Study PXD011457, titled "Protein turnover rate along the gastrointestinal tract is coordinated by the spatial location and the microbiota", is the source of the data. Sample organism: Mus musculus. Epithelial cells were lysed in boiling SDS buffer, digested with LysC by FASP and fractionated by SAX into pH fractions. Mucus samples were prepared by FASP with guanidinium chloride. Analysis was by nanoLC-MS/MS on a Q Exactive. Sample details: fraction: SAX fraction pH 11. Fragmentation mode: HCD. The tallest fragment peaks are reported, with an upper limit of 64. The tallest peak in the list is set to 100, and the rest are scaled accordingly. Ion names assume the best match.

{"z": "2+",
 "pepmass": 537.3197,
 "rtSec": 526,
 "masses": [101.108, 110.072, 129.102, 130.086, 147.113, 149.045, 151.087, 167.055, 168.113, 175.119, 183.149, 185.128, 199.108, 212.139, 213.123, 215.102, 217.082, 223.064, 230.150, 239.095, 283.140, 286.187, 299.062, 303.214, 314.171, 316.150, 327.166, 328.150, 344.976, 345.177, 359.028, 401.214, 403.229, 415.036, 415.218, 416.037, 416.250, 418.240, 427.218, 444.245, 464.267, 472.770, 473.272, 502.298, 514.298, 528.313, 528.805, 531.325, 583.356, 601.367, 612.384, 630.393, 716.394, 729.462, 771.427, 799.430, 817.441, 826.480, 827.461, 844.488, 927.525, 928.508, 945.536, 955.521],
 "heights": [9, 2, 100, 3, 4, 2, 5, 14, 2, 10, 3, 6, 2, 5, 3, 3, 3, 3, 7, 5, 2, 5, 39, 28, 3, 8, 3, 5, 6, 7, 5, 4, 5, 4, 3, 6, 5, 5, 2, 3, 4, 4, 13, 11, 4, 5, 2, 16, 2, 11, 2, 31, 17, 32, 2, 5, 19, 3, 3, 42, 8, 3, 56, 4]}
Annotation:
147.113,y1 +K
303.214,y2 +R
418.240,y3 +D
531.325,y4 +I
630.393,y5 +V
729.462,y6 +V
844.488,y7 +D
945.536,y8 +T
473.272,y8^2
230.150,b2 +KT
345.177,b3 +D
444.245,b4 +V
771.427,b7 +VID
927.525,b8 +R
464.267,b8^2
129.102,y1-18
130.086,y1-17
286.187,y2-17
401.214,y3-17
514.298,y4-17
612.384,y5-18
826.480,y7-18
827.461,y7-17
928.508,y8-17
212.139,b2-18
213.123,b2-17
327.166,b3-18
328.150,b3-17
427.218,b4-17
101.108,a1
416.250,a4
528.313,parent-18^2
528.805,parent-17^2
215.102,int. DV
217.082,int. TD
314.171,int. DVV
316.150,int. TDV
415.218,int. TDVV
Top hit: KTDVVIDRK
How sure: 0.99
PTMs: none
Calculated mass: 1072.6241 Da
Precursor error: +0.7 ppm
Matched intensity: 69%
Bond coverage: 8 of 8
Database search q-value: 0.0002
Organism: Mus musculus
Residues whose order the peaks leave open: none